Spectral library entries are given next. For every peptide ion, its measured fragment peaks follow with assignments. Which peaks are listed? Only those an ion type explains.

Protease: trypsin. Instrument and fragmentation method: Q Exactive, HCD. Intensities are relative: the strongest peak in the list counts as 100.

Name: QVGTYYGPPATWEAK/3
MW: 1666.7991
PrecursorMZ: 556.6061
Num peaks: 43
127.087 10 internal-GP-CO
129.103 34 y1-H2O
130.087 6 y1-NH3
131.082 5 internal-GT-CO
136.076 88 immonium Y
141.066 5 internal-GT-H2O
147.113 12 y1
155.082 11 internal-GP
159.078 6 internal-GT
159.092 23 immonium W
169.098 8 internal-PA
173.092 5 internal-AT
200.140 10 a2
201.124 5 y2-NH3
211.109 5 b2-NH3
218.151 15 y2
228.135 8 b2
252.135 7 internal-GPP
266.151 5 internal-PPA
270.146 11 internal-PAT
288.135 8 internal-TW
329.184 7 y3-H2O
368.195 5 b4-H2O
369.178 12 b4-NH3
386.206 6 b4
401.711 7 y7(2+)
450.238 23 y8(2+)
531.253 19 b5-H2O
533.280 13 y4
549.271 15 b5
585.270 10 internal-PATWE
634.323 18 y5
656.303 6 internal-PATWEA
682.325 8 internal-PPATWE
694.327 5 b6-H2O
705.356 17 y6
751.350 24 b7-H2O
752.336 9 b7-NH3
769.356 7 b7
784.404 7 y7-H2O
802.414 100 y7
899.461 16 y8
956.492 6 y9
Certainty: 0.99

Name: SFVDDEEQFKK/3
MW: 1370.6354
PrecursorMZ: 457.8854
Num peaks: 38
101.071 7 immonium Q
102.055 8 immonium E
120.081 42 immonium F
129.103 23 y1-H2O
130.087 10 y1-NH3
147.113 16 y1
187.108 9 internal-VD-CO
203.067 3 internal-DD-CO
207.114 100 a2
215.103 8 internal-VD
217.083 2 internal-DE-CO
219.150 8 internal-FV-CO
231.062 4 internal-DD
235.109 16 b2
245.076 3 internal-DE
247.146 2 internal-FV
258.108 2 internal-EQ
275.208 5 y2
276.172 5 internal-FK
330.129 4 internal-VDD
360.105 3 internal-DDE
374.120 2 internal-DEE
395.708 5 y6-H2O(2+)
404.714 3 y6(2+)
422.278 4 y3
462.229 8 y7(2+)
489.150 2 internal-DDEE
510.738 2 y8-H2O(2+)
519.743 14 y8(2+)
532.327 3 y4-H2O
533.313 3 y4-NH3
550.336 4 y4
569.278 12 y9(2+)
679.386 6 y5
808.422 5 y6
923.449 10 y7
1020.463 2 y8-H2O
1038.476 12 y8
Certainty: 0.99

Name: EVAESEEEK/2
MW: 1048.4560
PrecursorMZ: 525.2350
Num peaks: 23
84.044 25 immonium E-H2O
84.081 14 immonium K-NH3
102.055 41 a1
129.102 21 y1-H2O
130.086 11 y1-NH3
147.113 25 y1
201.123 100 a2
211.107 22 b2-H2O
229.118 15 b2
258.144 19 y2-H2O
276.155 20 y2
282.144 14 b3-H2O
328.114 5 internal-ESE-H2O
346.126 6 internal-ESE
387.188 8 y3-H2O
402.174 6 y7-H2O(2+)
405.199 11 y3
516.231 6 b5
534.244 9 y4
621.272 75 y5
732.301 18 y6-H2O
750.317 33 y6
821.351 65 y7
Certainty: 0.99